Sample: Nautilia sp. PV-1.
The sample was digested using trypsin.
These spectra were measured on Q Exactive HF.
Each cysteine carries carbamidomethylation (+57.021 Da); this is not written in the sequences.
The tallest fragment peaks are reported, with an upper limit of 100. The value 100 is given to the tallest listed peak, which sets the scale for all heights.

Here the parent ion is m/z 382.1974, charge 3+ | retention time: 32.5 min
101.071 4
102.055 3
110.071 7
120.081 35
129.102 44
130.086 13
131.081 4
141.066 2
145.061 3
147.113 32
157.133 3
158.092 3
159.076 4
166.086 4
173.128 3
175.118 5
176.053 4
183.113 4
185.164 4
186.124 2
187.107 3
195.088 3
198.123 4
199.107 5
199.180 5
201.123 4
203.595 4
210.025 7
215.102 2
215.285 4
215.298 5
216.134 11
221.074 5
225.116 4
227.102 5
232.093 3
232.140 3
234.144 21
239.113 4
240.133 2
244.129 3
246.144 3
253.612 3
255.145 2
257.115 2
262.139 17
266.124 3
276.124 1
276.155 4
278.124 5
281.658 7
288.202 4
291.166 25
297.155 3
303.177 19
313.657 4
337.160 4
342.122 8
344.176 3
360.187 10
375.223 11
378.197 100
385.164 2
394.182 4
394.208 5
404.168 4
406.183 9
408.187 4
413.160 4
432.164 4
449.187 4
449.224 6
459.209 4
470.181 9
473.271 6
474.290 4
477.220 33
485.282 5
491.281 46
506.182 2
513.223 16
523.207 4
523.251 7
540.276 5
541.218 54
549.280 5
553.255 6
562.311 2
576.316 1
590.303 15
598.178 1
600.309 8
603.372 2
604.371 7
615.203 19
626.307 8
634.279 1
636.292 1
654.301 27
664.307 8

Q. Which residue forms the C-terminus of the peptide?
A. Lysine (K)

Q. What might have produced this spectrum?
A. M(ox)GHAGAIISGSK (confident)

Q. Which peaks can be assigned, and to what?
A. y4 378.197; b6 541.218; y5 491.281; y1-H2O 129.102; b6-CH4SO 477.220; y1 147.113; b7 654.301; y3 291.166; y2 234.144; a6 513.223; b7-CH4SO 590.303; y1-NH3 130.086; y2-H2O 216.134; y4-H2O 360.187; b5 470.181; b5-CH4SO 406.183; b3 342.122; a7 626.307; y6 604.371; Imm-H 110.071; y5-H2O 473.271; b3-CH4SO 278.124; int. IS 201.123; b6-H2O 523.207; int. IS-H2O 183.113; int. HAGA 337.160; b4 413.160; int. IS-CO 173.128; int. GHA 266.124; int. SG 145.061; y5²⁺ 246.144; int. SGS 232.093; int. GH 195.088; b2-CH4SO 141.066; a4 385.164; b7-H2O 636.292

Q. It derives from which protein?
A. Succinate--CoA ligase [ADP-forming] subunit alpha (sucD, B9L5I5, Nautilia profundicola), residues 245 to 256.